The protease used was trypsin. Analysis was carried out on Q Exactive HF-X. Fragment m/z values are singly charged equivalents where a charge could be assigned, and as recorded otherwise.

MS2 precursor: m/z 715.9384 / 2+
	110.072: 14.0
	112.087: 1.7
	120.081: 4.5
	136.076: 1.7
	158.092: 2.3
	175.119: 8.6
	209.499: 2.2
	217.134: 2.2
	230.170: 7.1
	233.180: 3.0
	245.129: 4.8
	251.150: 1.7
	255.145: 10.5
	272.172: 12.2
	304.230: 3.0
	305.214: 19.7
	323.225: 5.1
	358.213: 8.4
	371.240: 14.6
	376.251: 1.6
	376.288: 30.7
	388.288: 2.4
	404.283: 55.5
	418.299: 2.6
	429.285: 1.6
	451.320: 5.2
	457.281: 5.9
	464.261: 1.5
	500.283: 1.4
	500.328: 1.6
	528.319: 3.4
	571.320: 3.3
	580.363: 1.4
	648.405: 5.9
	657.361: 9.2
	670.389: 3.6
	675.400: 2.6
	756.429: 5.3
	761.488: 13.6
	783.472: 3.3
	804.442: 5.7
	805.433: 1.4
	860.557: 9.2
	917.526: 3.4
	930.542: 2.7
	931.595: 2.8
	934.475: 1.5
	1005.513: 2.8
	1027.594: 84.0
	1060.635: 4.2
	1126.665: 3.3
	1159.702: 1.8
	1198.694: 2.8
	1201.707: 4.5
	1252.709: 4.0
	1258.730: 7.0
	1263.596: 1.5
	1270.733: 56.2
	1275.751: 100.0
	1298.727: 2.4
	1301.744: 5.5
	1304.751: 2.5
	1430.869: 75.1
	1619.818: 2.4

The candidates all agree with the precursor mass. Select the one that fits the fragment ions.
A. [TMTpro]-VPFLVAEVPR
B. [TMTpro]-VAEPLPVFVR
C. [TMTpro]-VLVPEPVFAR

[TMTpro]-VPFLVAEVPR, labeled A.

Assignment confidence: 99%
Fragment ions: imm. R-NH3 (112.087), imm. F (120.081), y1-NH3+ (158.092), y1+ (175.119), internal-PF-CO (217.134), internal-PF (245.129), y2-NH3+ (255.145), y2+ (272.172), whole tag (305.214), internal-PFL (358.213), y3+ (371.240), a1+ (376.288), b1+ (404.283), internal-PFLV (457.281), y4+ (500.283), internal-PFLVA (528.319), y5+ (571.320), b3+ (648.405), internal-PFLVAE (657.361), y6+ (670.389), b4+ (761.488), y7+ (783.472), b5+ (860.557), y8+ (930.542), b6+ (931.595), y9+ (1027.594), b7+ (1060.635), b8+ (1159.702), p+ (1430.869)